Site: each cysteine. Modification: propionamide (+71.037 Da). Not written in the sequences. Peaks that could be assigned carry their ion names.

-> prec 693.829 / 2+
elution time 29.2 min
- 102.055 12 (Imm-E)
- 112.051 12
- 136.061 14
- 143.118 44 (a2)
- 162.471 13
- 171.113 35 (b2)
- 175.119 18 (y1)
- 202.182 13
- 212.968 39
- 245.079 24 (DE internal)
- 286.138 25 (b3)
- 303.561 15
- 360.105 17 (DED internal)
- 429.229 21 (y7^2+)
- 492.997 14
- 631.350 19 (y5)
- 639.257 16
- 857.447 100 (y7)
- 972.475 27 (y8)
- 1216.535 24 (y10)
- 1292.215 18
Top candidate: AVDEDPENQTLR (prob. 99%)
PTMs: none
Elemental formula: C56H91N17O24
Share of listed intensity explained: 70%
Cleavages seen: 6 of 11
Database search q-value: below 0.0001
Species: Bos taurus
Observed mass: 1385.643 Da

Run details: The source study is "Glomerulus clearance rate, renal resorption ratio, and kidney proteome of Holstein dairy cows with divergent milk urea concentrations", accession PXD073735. Species sampled: Bos taurus. Digestion: trypsin. Run on Q Exactive HF.